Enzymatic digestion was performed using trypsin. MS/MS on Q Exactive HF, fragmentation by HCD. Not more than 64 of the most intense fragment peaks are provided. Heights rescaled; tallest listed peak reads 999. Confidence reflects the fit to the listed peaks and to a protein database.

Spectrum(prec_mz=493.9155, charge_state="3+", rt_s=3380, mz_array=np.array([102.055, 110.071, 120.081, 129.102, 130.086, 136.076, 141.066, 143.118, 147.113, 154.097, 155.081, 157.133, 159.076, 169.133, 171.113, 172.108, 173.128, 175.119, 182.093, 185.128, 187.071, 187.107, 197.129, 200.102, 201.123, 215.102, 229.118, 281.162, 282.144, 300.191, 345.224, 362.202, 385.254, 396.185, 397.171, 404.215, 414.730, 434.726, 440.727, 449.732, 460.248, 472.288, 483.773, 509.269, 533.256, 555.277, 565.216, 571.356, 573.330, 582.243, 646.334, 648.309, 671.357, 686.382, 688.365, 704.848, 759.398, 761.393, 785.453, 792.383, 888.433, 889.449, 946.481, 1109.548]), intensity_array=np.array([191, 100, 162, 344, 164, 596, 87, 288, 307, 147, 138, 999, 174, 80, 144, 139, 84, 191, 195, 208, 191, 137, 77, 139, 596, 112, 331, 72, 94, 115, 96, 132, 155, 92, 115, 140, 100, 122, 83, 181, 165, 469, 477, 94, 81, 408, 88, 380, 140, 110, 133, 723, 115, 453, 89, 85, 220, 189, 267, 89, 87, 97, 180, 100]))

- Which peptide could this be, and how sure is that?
  1) ALGEYGDKLEAGEK - near certain

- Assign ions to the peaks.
  imm(E) (102.055) | y1-H2O (129.102) | y1-NH3 (130.086) | imm(Y) (136.076) | y1 (147.113) | a2 (157.133) | b2 (185.128) | y4 (404.215) | y5 (533.256) | y10(2+) (555.277) | y6 (646.334) | y12(2+) (648.309) | y13(2+) (704.848) | y9 (946.481) | y10 (1109.548)